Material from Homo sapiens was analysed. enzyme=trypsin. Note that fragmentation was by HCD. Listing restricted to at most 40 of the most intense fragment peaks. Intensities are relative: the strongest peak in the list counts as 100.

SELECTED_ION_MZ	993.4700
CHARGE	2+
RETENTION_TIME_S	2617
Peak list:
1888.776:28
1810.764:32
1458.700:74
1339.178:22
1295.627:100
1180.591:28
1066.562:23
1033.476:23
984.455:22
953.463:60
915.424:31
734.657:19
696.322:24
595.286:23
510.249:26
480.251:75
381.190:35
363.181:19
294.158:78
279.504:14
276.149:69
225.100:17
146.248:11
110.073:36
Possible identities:
  GVHSFYN(+0.98)NISGLTDFGEK [probable]
Modifications: deamidation on N7; Molecular formula: C89H128N22O30; Explained intensity: 86%; Species: Homo sapiens; Order not shown by the fragments: G1-V2, S10-L12, F15-K18
Assigned peaks:
110.07 immonium H
225.10 HS internal
276.15 b3-H2O+
294.16 b3+
363.18 b4-H2O+
381.19 b4+
480.25 y4+
510.25 b5-H2O+
595.29 y5+
696.32 y6+
915.42 y16++
953.46 y9+
984.46 precursor-H2O++
1033.48 b9+
1066.56 y10+
1180.59 y11+
1295.63 y12+
1458.70 y13+